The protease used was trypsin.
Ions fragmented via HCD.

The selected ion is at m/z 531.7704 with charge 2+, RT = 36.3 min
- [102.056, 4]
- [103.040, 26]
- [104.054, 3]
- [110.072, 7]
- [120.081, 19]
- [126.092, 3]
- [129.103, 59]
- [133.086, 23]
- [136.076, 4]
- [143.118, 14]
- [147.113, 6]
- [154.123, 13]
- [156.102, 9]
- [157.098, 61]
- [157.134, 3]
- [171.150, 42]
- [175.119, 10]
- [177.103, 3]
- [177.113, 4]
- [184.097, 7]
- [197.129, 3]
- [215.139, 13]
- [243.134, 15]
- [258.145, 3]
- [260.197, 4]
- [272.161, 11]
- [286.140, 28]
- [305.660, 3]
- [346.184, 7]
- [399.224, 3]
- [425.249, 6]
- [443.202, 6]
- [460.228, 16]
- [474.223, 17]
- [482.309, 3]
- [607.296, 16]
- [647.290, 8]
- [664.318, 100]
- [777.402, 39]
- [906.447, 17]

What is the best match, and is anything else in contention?
[Carbamyl]-LEIGFNGNR
Match confidence: 90%
Not ruled out: nothing close

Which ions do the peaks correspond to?
- 664.318: y6
- 157.098: b1
- 129.103: a1
- 777.402: y7
- 286.140: b2
- 120.081: imm(F)
- 906.447: y8
- 607.296: y5
- 460.228: y4
- 243.134: internal EI
- 215.139: internal EI-CO
- 175.119: y1
- 647.290: y6-NH3
- 346.184: y3
- 443.202: y4-NH3
- 102.056: imm(E)
- 399.224: b3
- 258.145: a2